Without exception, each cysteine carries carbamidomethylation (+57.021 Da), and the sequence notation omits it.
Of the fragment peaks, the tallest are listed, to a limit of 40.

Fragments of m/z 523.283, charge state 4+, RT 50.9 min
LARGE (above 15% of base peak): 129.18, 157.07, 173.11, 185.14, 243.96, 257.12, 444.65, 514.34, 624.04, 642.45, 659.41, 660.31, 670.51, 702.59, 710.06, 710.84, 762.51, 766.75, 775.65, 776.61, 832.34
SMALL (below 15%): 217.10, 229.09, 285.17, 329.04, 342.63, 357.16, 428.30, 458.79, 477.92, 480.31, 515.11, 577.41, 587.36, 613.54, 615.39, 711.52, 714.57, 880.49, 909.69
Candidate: ALDGAIMTAPAHRDPELLAK (prob. 99%)
Mods: none; Molecular formula: C91H152N26O28S; Monoisotopic mass: 2089.0990 Da; Explained intensity: 52%; Bond coverage: 9 of 19; Species: Methylorubrum extorquens
Peak assignments: 129.18 = y1-H2O+; 157.07 = a2+; 185.14 = b2+; 357.16 = b4+; 428.30 = b5+; 624.04 = y11++; 659.41 = y12++; 670.51 = y6+; 710.06 = y13++; 775.65 = y14++; 832.34 = y15++; 880.49 = b17++

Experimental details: Sample: Methylorubrum extorquens PA1. The sample: strain: PA1; material: bacterial cells; setting: in planta (Arabidopsis thaliana phyllosphere). The proteins had been digested by trypsin. Spectra were acquired by HCD fragmentation; the instrument was Orbitrap Fusion. Fragments were measured at unit resolution, so match them within 0.5 m/z.